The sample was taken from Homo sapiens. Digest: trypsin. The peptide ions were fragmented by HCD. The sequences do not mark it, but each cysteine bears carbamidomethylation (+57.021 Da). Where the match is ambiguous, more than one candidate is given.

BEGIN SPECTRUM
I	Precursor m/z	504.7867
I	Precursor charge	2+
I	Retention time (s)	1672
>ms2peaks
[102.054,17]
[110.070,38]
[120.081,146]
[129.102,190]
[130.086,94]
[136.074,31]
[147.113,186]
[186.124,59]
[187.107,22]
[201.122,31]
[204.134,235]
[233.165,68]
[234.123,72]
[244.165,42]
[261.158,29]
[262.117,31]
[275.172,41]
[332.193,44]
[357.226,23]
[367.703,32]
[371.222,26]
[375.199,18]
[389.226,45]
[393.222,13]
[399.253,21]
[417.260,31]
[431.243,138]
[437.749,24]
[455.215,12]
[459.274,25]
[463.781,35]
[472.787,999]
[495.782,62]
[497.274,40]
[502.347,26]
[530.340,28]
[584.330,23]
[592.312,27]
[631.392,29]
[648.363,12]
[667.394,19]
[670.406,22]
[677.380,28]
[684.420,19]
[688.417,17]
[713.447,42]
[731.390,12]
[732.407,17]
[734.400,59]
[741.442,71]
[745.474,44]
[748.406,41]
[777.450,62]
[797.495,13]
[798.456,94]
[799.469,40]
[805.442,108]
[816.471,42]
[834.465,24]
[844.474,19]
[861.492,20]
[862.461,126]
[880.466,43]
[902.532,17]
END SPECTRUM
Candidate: FLRLM[Oxidation]GAGK (prob. 99%)
Taxon: Homo sapiens | Precursor neutral mass: 1007.559 Da
Peak assignments: 147.113 [y1+ +K]; 204.134 [y2+ +G]; 275.172 [y3+ +A]; 332.193 [y4+ +G]; 592.312 [y6+ +LM[Oxidation]]; 748.406 [y7+ +R]; 861.492 [y8+ +L]; 261.158 [b2+ +FL]; 417.260 [b3+ +R]; 530.340 [b4+ +L]; 677.380 [b5+ +M[Oxidation]]; 734.400 [b6+ +G]; 367.703 [b6++]; 805.442 [b7+ +A]; 862.461 [b8+ +G]; 129.102 [y1-H2O+]; 130.086 [y1-NH3+]; 186.124 [y2-H2O+]; 187.107 [y2-NH3+]; 731.390 [y7-NH3+]; 797.495 [y8-CH4SO+]; 844.474 [y8-NH3+]; 399.253 [b3-H2O+]; 670.406 [b6-CH4SO+]; 741.442 [b7-CH4SO+]; 798.456 [b8-CH4SO+]; 233.165 [a2+]; 502.347 [a4+]; 834.465 [a8+]; 472.787 [prec-CH4SO++]; 495.782 [prec-H2O++]; 120.081 [imm(F)]